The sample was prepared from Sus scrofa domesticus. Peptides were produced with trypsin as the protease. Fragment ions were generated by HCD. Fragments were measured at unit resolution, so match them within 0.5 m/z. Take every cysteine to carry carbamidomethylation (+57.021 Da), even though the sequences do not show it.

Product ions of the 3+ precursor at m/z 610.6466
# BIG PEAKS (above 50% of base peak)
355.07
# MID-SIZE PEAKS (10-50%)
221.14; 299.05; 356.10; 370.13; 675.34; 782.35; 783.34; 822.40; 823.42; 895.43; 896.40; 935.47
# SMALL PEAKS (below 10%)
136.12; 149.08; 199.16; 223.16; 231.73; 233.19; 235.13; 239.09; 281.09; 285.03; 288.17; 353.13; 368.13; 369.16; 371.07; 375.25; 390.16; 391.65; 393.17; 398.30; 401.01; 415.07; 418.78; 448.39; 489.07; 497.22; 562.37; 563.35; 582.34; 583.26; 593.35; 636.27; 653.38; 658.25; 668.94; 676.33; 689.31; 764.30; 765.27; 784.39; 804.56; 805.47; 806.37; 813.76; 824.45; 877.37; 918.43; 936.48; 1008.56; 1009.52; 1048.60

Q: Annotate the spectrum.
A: Imm-Y 136.12, b2 235.13, b3-H2O 288.17, b4-H2O 375.25, b7^2+ 391.65, b4 393.17, b8^2+ 448.39, y5 562.37, y5 isotope 563.35, b6 653.38, y6 675.34, y6 isotope 676.33, b7-H2O 764.30, b7-H2O isotope 765.27, b7 782.35, b7 isotope 783.34, y7 822.40, y7 isotope 823.42, b8 895.43, b8 isotope 896.40, y8 935.47, y8 isotope 936.48, b9 1008.56, b9 isotope 1009.52, y9 1048.60

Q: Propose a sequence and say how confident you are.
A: HPASPYEIIFLRDSQG, 0.99

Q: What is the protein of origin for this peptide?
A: Major seminal plasma glycoprotein PSP-I (P35495), residues 118 to 133 (shared; other genes: 2).